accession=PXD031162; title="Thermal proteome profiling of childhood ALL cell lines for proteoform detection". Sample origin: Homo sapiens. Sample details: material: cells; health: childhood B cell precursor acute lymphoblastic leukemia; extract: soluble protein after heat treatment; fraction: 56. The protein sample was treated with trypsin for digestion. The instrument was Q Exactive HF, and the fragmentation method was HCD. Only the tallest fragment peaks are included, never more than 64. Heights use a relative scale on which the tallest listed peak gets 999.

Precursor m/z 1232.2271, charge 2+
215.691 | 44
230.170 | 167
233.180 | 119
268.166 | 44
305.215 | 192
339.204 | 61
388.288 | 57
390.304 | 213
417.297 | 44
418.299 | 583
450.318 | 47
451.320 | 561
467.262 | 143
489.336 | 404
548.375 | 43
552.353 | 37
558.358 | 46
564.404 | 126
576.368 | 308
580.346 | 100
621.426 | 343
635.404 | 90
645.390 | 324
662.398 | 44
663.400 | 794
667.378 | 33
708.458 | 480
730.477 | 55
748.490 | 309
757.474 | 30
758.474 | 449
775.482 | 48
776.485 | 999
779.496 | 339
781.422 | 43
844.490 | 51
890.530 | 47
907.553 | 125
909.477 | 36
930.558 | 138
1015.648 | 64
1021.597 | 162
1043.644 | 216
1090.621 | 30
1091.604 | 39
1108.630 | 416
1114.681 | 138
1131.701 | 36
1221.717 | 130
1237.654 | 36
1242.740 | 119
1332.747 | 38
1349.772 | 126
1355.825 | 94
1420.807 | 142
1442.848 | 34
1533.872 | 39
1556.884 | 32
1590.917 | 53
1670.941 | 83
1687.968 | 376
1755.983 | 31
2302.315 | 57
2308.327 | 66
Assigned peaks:
451.320,y1
564.404,y2
621.426,y3
708.458,y4
779.496,y5
907.553,y6
1021.597,y7
1108.630,y8
1221.717,y9
1349.772,y10
1420.807,y11
1590.917,y13
1687.968,y14
844.490,y14^2+
418.299,b1
489.336,b2
576.368,b3
663.400,b4
776.485,b5
930.558,b7
1043.644,b8
1114.681,b9
1242.740,b10
1355.825,b11
1442.848,b12
1755.983,b15
890.530,y6-NH3
1090.621,y8-H2O
1091.604,y8-NH3
1332.747,y10-NH3
1670.941,y14-NH3
558.358,b3-H2O
645.390,b4-H2O
758.474,b5-H2O
390.304,a1
548.375,a3
635.404,a4
748.490,a5
1015.648,a8
268.166,internal LPG
339.204,internal PGLA
467.262,internal PGLAQ
580.346,internal PGLAQI
305.215,tag ion
Best candidate: [TMTpro]-LASSLPGLAQISNQASGLK[TMTpro] [high]
Modifications: a TMTpro tag on the N-terminus and a TMTpro tag on K19
Mass error: +1.7 ppm
Bond coverage: 18 of 18
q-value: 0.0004
Protein match: KAT8 regulatory NSL complex subunit 3 (KANSL3, Q9P2N6)
Organism: Homo sapiens
Observed mass: 2462.440 Da
Stretches of unproven order: none